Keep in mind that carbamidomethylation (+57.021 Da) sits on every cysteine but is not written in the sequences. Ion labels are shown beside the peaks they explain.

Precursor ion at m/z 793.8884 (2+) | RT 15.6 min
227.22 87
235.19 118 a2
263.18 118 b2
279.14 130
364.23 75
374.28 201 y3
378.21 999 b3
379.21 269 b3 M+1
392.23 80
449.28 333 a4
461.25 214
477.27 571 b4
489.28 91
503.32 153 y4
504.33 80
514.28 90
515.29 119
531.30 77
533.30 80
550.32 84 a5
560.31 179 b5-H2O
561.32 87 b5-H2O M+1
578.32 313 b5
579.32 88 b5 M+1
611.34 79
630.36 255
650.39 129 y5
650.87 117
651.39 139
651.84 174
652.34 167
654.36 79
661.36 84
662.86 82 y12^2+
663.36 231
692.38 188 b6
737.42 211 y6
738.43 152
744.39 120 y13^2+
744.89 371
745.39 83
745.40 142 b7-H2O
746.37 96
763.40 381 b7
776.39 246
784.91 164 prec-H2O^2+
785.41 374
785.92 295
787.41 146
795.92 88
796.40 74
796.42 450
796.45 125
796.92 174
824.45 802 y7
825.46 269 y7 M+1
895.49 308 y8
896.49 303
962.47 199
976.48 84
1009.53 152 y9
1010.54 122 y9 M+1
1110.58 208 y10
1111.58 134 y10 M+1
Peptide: VYDVTNASSFENIK (confidence 0.99)
Mods: none; Elemental formula: C70H107N17O25; Monoisotopic mass: 1585.7624 Da; Error: -0.1 ppm; Explained intensity: 55%; Cleavages seen: 11 of 13; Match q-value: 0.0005; Observed mass: 1585.762 Da; Residues whose order the peaks leave open: N12-K14

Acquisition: Organism: Saccharomyces cerevisiae. The digestion used trypsin. Fragment m/z values are accurate only to about 0.5.